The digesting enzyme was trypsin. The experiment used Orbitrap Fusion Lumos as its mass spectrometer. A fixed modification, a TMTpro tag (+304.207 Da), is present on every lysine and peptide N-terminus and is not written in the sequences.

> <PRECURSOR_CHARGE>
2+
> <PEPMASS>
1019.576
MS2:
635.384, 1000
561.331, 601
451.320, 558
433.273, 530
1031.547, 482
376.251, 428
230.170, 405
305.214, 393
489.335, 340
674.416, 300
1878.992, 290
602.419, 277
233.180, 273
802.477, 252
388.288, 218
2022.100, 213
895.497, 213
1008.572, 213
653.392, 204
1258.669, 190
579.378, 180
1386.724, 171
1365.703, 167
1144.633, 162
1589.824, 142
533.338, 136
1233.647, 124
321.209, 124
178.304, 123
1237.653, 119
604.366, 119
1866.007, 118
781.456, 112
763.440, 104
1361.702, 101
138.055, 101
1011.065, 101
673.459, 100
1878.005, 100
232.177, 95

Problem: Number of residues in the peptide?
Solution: Residue count: 13.

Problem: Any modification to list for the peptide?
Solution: Modifications to report: none.

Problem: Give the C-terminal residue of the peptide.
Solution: K = lysine.

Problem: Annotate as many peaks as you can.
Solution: intact tag 305.214; b1 376.251; y1 451.320; b2 489.335; y2 579.378; b3 602.419; b4 673.459; y6 1008.572; parent-NH3^2 1011.065; y8-H2O 1233.647; y9 1365.703

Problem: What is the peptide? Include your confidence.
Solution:
#1 ALLANQDSDQVQK (almost certain, 99%)

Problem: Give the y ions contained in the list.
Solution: y1, y2, y6 and y9.

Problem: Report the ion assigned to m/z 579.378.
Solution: Peak at m/z 579.378, assigned y2: the last 2 residues (QK), charge 1+.

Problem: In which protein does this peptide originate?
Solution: Serine--tRNA ligase, mitochondrial (Sars2, Q9JJL8), residues 119 to 131.